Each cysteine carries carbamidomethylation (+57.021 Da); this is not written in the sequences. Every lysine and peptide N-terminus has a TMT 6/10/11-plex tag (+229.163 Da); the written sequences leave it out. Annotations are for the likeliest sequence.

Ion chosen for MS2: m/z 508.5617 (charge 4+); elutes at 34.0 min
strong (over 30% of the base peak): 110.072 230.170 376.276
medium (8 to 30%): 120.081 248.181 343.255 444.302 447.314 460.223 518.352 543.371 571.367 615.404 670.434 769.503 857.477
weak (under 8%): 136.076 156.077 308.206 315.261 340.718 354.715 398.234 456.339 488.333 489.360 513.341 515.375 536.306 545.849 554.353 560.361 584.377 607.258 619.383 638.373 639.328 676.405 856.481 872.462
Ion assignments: 110.072 immonium H | 376.276 y1 | 230.170 cleaved tag | 543.371 b3 | 444.302 b2 | 120.081 immonium F | 343.255 b1 | 488.333 y4 2+ | 545.849 y5 2+ | 676.405 y7 2+ | 315.261 a1 | 340.718 b4 2+ | 515.375 a3 | 619.383 y6 2+
Likeliest peptide: LTVHNFDELKK (prob. 0.98)
Modifications: only the fixed ones
Theoretical neutral mass: 2030.2133 Da
Precursor mass error: +2.2 ppm
Matched intensity: 56%
Backbone bonds with an ion: 8 of 10
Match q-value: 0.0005
Residues the ladder does not order: E8-K10

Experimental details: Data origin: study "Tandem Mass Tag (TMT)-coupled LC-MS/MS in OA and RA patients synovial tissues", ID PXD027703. Sample from Homo sapiens. Sample conditions: run type: fraction series; material: synovial tissue; mixed groups: rheumatoid arthritis pools and osteoarthritis pools; extract: high pH reversed-phase peptide fraction. The proteins underwent trypsin digestion. The mass spectrometer used was Q Exactive, with HCD as the fragmentation method.